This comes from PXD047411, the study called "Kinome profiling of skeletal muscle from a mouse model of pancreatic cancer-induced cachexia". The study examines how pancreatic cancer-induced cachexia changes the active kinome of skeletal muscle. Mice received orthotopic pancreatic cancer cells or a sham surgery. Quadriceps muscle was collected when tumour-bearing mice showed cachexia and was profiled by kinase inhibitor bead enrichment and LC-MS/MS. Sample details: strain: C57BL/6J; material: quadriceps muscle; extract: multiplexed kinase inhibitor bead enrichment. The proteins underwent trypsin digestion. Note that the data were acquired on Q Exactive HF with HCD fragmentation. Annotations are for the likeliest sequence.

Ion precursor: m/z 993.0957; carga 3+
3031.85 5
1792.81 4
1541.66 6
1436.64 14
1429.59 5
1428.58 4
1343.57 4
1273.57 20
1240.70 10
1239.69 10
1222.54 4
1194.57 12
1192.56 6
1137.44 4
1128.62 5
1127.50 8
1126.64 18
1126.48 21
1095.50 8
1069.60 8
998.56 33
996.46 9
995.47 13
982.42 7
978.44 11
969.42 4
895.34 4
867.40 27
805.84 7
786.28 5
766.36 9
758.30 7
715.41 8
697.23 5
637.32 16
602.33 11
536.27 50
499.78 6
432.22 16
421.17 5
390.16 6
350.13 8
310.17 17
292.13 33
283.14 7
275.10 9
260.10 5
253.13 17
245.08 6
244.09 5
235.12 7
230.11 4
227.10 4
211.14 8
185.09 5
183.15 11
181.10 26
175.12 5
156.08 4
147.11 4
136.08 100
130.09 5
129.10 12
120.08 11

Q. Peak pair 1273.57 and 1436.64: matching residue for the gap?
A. The spacing comes out at 163.07. That corresponds to tyrosine (Y), residue mass 163.06.

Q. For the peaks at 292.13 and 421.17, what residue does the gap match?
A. Here the gap is 129.04, a match for glutamate (E) with its residue mass of 129.04.

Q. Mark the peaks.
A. y1 147.11; y2 310.17; y4 536.27; y5 637.32; y6 766.36; y7 867.40; y8 995.47; y10 1273.57; y11 1436.64; y14 1792.81; y21^2 1343.57; b2 292.13; b3 421.17; b11 1428.58; b12 1541.66; y1-H2O 129.10; y1-NH3 130.09; y8-NH3 978.44; b2-NH3 275.10; int(PE) 227.10; int(QT) 230.11; int(EN) 244.09; int(ED) 245.08; int(MQ) 260.10; int(PEY) 390.16; imm. F 120.08; imm. Y 136.08; b11 iso1 1429.59

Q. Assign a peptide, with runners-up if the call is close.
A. YQEDFENMKDQIYFMQTETPEYK [almost certain]